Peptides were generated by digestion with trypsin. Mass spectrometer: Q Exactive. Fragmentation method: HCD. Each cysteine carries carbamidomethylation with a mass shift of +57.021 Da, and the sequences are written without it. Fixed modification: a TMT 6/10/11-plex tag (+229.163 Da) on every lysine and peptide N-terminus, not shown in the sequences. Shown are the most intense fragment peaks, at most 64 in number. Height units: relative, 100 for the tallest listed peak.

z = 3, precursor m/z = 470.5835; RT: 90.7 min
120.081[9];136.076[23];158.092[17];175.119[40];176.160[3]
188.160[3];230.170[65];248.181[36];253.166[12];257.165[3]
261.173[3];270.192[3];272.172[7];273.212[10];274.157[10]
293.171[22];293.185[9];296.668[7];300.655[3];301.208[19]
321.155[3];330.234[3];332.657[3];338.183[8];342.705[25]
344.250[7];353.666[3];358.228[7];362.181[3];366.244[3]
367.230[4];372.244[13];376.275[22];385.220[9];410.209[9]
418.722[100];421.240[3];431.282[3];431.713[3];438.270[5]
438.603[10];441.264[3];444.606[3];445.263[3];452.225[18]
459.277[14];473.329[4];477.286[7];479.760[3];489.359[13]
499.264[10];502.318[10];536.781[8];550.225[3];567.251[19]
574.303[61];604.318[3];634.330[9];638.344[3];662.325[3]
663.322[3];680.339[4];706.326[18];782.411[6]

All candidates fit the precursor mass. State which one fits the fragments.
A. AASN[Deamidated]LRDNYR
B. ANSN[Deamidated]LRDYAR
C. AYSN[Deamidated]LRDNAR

Answer: A (AASN[Deamidated]LRDNYR). Compare the matched b and y ions: 12 for A, 3 for B and 2 for C.

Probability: 99%
Annotated peaks:
* 136.076 = imm(Y)
* 158.092 = y1-NH3
* 175.119 = y1
* 230.170 = whole tag
* 270.192 = internal-LR
* 273.212 = a1
* 301.208 = b1
* 321.155 = y2-NH3
* 338.183 = y2
* 344.250 = a2
* 353.666 = y5-NH3++
* 362.181 = y5++
* 372.244 = b2
* 385.220 = internal-N[Deamidated]LR
* 410.209 = y6-NH3++
* 418.722 = y6++
* 431.282 = a3
* 441.264 = b3-H2O
* 452.225 = y3
* 459.277 = b3
* 479.760 = b7++
* 499.264 = internal-LRDN
* 536.781 = b8++
* 550.225 = y4-NH3
* 567.251 = y4
* 574.303 = b4
* 706.326 = y5-NH3